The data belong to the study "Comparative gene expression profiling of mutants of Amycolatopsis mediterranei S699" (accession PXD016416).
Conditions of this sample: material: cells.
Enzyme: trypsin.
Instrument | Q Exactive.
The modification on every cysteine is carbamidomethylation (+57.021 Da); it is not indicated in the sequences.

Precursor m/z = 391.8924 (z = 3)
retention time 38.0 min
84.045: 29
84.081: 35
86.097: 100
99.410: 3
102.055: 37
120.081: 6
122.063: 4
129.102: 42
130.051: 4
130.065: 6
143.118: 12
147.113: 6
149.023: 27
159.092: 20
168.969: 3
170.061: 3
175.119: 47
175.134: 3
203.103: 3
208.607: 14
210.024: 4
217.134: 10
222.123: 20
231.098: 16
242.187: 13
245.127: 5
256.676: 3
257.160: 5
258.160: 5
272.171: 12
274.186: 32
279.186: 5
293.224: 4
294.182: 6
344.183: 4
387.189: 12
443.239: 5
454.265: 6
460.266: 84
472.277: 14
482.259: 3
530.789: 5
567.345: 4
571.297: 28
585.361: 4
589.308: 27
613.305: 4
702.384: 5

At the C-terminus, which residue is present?
That is arginine (R).

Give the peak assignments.
y1 +R 175.119 | y2 +V 274.186 | y3 +W 460.266 | y4 +E 589.308 | y5 +L 702.384 | y8++ +KTE 530.789 | b2 +LK 242.187 | b4 +TE 472.277 | b5 +L 585.361 | y2-NH3 257.160 | y3-NH3 443.239 | y3-NH3++ 222.123 | y4-H2O 571.297 | b4-H2O 454.265 | b5-H2O 567.345 | int. TE-CO 203.103 | int. TE 231.098 | int. TEL 344.183 | imm(E-H2O) 84.045 | imm(K-NH3) 84.081 | imm(L/I) 86.097 | imm(E) 102.055 | imm(W) 159.092

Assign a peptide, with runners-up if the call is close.
#1 LKTELEWVR	firm, 99%